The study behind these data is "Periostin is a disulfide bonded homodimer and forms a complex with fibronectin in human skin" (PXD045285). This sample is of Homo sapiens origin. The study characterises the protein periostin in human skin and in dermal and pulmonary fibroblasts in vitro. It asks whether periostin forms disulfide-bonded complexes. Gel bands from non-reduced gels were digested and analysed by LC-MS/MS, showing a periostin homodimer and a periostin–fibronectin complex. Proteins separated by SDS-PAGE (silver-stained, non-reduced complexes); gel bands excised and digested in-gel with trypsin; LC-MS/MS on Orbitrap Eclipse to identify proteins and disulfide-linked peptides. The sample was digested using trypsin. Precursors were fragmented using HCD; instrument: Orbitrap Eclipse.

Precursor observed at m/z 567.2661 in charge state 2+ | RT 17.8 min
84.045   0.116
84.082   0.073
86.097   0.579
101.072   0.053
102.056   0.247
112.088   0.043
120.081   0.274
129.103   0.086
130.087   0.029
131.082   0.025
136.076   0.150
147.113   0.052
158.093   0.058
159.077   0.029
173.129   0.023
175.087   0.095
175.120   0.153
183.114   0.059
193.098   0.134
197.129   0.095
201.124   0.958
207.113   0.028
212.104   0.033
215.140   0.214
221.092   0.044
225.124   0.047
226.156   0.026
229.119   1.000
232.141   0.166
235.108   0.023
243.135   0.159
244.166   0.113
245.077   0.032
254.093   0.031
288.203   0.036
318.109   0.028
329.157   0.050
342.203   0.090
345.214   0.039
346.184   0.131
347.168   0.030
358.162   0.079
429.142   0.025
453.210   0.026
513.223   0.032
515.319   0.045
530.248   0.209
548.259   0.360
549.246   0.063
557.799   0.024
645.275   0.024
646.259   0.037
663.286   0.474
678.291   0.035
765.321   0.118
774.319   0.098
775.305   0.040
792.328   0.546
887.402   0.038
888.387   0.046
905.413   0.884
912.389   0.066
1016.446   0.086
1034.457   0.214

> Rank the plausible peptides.
  VELEDW[Oxidation]NGR - 90%

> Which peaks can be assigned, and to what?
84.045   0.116 immonium E-H2O
84.082   0.073 unknown
86.097   0.579 immonium L/I
101.072   0.053 unknown
102.056   0.247 immonium E
112.088   0.043 immonium R-NH3
120.081   0.274 unknown
129.103   0.086 unknown
130.087   0.029 unknown
131.082   0.025 unknown
136.076   0.150 unknown
147.113   0.052 unknown
158.093   0.058 y1-NH3
159.077   0.029 unknown
173.129   0.023 unknown
175.087   0.095 unknown
175.120   0.153 y1
183.114   0.059 unknown
193.098   0.134 unknown
197.129   0.095 unknown
201.124   0.958 a2
207.113   0.028 unknown
212.104   0.033 unknown
215.140   0.214 EL-CO internal
221.092   0.044 unknown
225.124   0.047 EL-H2O internal
226.156   0.026 unknown
229.119   1.000 b2
232.141   0.166 y2
235.108   0.023 unknown
243.135   0.159 EL internal
244.166   0.113 unknown
245.077   0.032 ED internal
254.093   0.031 unknown
288.203   0.036 unknown
318.109   0.028 DW[Oxidation] internal
329.157   0.050 y3-NH3
342.203   0.090 b3
345.214   0.039 unknown
346.184   0.131 y3
347.168   0.030 unknown
358.162   0.079 LED internal
429.142   0.025 unknown
453.210   0.026 y7^2+
513.223   0.032 unknown
515.319   0.045 unknown
530.248   0.209 y4-H2O
548.259   0.360 y4
549.246   0.063 unknown
557.799   0.024 unknown
645.275   0.024 y5-H2O
646.259   0.037 y5-NH3
663.286   0.474 y5
678.291   0.035 unknown
765.321   0.118 unknown
774.319   0.098 y6-H2O
775.305   0.040 y6-NH3
792.328   0.546 y6
887.402   0.038 y7-H2O
888.387   0.046 y7-NH3
905.413   0.884 y7
912.389   0.066 unknown
1016.446   0.086 y8-H2O
1034.457   0.214 y8

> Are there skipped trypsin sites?
Missed sites: 0.

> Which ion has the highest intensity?
What appears at m/z 229.119 is b2, namely the first 2 residues (VE), charge 1+.